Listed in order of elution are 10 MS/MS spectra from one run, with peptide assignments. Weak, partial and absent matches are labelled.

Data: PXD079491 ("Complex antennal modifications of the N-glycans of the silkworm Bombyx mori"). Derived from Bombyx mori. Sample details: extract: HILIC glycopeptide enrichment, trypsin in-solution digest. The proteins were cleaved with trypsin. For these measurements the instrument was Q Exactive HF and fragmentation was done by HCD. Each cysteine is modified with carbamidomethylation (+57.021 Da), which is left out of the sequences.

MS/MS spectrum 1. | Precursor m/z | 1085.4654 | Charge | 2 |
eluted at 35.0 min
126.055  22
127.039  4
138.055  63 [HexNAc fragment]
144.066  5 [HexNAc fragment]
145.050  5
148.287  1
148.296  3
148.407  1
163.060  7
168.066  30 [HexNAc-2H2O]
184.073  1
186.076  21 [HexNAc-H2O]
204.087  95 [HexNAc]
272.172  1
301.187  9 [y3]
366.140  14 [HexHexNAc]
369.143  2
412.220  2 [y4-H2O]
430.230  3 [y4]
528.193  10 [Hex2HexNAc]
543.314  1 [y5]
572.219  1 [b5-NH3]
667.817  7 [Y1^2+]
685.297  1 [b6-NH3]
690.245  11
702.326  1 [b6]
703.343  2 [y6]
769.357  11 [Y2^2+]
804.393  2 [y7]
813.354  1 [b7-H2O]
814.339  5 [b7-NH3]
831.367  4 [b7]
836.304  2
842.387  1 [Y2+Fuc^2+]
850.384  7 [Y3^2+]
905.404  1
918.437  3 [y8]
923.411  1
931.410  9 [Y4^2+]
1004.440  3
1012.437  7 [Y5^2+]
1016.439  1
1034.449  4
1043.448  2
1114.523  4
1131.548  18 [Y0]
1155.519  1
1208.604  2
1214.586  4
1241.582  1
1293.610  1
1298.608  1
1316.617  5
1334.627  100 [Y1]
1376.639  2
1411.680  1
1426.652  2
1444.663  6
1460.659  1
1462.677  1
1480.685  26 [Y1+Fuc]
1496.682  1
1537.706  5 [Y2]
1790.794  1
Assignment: VNNTCIEPGK with an N-glycan of composition HexNAc2Hex3Fuc1 (+1038.375 Da); the site is not settled, 0.90

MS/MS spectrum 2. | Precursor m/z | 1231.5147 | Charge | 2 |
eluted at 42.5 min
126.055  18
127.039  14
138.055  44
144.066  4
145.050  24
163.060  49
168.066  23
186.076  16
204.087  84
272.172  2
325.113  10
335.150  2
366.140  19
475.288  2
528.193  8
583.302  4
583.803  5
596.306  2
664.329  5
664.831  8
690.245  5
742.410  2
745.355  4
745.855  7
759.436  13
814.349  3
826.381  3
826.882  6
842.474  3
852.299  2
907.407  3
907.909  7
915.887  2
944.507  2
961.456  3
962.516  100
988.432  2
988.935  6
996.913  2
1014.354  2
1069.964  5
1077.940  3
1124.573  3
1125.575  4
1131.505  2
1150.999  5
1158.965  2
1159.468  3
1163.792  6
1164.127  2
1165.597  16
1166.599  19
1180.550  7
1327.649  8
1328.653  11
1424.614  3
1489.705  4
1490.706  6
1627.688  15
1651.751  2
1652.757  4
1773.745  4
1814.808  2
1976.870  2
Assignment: unassigned

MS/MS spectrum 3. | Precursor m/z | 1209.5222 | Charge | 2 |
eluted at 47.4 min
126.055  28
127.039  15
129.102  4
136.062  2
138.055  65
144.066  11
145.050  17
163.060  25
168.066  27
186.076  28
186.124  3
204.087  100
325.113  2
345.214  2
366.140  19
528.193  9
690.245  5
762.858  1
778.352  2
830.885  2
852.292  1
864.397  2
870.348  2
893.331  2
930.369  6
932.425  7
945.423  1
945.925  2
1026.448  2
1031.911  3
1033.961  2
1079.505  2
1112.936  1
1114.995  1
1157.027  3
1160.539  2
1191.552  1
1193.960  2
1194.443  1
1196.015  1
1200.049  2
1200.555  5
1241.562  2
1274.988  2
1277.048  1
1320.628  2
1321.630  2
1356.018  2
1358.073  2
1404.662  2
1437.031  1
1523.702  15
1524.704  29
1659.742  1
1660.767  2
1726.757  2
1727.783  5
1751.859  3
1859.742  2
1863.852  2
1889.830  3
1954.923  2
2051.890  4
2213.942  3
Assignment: no peptide assigned

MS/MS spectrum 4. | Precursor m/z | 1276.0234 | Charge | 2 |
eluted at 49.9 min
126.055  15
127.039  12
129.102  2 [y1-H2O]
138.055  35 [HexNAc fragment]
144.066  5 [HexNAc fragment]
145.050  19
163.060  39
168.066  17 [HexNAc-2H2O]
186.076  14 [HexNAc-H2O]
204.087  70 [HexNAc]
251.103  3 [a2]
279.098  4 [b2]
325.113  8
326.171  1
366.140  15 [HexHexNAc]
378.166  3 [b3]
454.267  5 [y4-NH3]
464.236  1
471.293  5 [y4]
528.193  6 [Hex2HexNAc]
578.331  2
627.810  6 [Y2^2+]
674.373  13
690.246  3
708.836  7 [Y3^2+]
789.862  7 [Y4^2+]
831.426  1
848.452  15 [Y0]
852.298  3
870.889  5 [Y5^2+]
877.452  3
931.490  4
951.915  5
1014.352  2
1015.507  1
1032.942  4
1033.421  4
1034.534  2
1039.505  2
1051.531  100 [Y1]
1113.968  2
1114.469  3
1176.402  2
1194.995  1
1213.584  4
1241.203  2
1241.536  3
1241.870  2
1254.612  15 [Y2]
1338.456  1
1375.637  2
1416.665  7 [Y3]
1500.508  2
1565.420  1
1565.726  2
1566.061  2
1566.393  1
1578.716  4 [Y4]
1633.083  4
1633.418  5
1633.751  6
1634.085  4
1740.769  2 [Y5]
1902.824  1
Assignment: DYVPIN[Glycan:HexNAc2Hex8]K, 0.90
Precursor error: +2.7 ppm | Explained intensity: 64% | Bond coverage: 2 of 6 | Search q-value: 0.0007

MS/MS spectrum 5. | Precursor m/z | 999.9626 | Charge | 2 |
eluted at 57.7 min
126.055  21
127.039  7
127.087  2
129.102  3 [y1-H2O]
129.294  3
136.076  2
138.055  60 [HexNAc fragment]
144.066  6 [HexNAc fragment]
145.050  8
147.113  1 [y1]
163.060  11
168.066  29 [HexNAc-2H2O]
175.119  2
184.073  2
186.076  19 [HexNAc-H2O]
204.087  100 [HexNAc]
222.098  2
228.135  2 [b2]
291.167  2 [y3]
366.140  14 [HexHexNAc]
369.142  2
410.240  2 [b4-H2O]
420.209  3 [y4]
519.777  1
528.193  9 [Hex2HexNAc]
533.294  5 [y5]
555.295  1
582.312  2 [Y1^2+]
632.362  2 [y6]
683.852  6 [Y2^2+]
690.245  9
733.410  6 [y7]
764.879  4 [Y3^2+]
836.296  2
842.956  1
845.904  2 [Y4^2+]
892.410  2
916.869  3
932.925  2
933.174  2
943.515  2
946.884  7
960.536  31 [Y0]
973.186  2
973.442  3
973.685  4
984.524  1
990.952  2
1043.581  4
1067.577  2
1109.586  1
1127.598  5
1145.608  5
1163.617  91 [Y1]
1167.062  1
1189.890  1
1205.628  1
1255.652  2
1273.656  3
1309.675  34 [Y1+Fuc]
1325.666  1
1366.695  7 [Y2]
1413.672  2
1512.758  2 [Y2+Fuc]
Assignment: N[Glycan:HexNAc2Hex3Fuc1]ITVIEGSK, 0.90
Precursor error: +3.4 ppm | Explained intensity: 77% | Bond coverage: 6 of 8 | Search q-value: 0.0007

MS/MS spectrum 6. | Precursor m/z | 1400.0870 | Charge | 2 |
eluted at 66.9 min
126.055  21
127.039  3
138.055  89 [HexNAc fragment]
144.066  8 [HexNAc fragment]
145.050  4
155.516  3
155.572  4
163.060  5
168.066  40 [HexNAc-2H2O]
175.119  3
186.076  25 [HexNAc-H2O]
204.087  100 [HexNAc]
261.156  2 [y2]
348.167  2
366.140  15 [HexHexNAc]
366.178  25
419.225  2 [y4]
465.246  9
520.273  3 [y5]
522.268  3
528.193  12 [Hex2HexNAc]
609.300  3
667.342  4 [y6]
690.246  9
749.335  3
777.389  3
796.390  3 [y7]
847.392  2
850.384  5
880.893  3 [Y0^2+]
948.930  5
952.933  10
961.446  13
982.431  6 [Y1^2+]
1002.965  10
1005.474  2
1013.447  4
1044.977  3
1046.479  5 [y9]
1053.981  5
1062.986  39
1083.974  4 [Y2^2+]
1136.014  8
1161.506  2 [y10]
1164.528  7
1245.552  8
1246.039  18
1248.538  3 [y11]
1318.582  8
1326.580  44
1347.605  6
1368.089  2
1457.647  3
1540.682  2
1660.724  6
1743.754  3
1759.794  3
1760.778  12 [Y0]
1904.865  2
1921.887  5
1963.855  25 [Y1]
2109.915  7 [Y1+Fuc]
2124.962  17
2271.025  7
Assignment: GINN[Glycan:HexNAc2Hex3Fuc1]NSDSYEFTSANK, 0.90
Precursor error: +6.9 ppm | Explained intensity: 52% | Bond coverage: 8 of 15 | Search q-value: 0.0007

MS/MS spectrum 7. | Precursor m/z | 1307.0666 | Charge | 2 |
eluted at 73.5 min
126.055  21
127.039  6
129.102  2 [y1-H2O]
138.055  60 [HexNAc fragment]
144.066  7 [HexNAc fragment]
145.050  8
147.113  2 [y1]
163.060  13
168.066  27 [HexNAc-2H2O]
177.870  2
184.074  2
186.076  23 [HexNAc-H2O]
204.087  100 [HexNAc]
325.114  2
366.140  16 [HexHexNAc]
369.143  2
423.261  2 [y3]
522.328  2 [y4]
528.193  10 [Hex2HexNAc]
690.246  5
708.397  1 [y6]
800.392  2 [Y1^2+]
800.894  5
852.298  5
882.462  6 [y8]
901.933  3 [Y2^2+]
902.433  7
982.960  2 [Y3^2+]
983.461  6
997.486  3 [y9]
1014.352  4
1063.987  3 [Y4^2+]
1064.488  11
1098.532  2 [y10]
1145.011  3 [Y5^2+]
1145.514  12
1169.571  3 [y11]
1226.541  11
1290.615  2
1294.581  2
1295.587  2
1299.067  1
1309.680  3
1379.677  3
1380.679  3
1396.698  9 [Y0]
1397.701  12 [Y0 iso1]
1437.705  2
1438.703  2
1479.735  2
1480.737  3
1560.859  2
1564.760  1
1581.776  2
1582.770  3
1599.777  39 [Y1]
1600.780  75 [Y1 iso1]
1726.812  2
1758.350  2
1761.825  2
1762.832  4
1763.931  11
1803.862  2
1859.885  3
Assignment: IN[Glycan:HexNAc2Hex5]ATDSSGEVYLK, 0.90
Precursor error: +2.9 ppm | Explained intensity: 69% | Bond coverage: 8 of 12 | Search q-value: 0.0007

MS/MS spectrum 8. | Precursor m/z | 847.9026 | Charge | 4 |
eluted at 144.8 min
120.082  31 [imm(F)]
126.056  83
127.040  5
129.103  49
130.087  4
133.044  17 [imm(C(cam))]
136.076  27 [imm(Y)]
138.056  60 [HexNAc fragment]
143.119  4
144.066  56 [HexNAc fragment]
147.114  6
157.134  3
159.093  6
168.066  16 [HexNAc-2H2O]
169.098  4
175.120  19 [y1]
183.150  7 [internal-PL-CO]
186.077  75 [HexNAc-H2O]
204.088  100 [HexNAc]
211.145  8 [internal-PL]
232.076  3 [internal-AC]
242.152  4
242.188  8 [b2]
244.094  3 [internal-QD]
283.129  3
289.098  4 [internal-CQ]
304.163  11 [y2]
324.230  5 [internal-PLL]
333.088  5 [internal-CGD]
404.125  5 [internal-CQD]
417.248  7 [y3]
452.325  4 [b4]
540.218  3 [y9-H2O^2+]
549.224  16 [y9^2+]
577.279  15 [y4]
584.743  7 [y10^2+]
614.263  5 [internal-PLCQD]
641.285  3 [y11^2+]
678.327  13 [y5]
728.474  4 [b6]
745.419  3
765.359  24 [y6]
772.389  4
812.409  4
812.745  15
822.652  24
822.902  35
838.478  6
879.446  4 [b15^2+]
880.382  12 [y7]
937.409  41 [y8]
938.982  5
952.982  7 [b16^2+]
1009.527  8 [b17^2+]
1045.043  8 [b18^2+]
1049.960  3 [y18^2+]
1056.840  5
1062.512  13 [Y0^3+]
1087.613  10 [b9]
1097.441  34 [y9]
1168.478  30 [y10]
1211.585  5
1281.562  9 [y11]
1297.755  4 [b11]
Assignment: IKPLLYTEEPLCQDGFLACGDSTCIER, carrying O-linked sugar of composition HexNAc1 (+203.079 Da) at an undetermined site, 0.90

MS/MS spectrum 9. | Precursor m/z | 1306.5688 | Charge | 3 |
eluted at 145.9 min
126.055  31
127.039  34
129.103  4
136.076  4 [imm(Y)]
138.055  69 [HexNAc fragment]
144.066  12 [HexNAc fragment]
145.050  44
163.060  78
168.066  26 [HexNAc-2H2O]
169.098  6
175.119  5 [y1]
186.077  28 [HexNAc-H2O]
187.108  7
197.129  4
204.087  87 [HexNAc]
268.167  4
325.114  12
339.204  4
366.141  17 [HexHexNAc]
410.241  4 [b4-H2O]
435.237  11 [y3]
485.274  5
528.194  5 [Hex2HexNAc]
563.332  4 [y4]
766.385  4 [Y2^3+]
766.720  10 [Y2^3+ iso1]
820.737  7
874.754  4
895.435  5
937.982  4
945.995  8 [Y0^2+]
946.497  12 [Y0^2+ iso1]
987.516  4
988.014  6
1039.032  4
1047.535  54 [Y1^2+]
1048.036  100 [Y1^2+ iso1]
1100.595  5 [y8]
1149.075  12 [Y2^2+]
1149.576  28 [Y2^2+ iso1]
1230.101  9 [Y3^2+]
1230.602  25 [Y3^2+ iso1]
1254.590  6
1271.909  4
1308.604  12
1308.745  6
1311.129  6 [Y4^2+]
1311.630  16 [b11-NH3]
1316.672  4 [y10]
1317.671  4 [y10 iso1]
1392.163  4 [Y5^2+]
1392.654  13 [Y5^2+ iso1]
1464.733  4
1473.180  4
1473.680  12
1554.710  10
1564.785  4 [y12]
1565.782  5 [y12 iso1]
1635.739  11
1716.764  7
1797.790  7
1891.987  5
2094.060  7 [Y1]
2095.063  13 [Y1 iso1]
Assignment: INVTFTDFNLYKPYR, glycosylated (about 2027 Da of glycan, composition uncertain), 0.90

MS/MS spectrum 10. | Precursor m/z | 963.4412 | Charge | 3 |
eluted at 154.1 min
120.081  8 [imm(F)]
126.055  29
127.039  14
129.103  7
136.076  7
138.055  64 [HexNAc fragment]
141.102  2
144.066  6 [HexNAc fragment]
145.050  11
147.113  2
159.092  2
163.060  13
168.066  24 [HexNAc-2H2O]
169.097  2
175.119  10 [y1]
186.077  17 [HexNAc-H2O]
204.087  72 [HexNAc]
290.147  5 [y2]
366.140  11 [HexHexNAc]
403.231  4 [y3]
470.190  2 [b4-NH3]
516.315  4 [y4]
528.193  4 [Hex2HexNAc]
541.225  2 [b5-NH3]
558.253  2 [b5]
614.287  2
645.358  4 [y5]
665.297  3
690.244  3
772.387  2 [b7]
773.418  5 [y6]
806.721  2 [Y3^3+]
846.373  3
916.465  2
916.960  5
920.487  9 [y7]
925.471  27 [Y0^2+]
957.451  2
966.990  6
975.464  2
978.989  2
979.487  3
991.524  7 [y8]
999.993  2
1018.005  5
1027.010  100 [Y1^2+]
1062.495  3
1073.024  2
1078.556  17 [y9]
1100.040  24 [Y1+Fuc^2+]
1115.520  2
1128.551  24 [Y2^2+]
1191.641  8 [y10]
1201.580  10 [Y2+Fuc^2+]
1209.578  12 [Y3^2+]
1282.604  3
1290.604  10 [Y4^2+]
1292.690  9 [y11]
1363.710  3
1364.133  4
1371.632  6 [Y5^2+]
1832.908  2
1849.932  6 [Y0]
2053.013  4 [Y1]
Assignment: KDEN[Glycan:HexNAc2Hex3Fuc1]ATLSAFQELLDR, 0.90
Precursor error: +1.7 ppm | Explained intensity: 78% | Bond coverage: 11 of 15 | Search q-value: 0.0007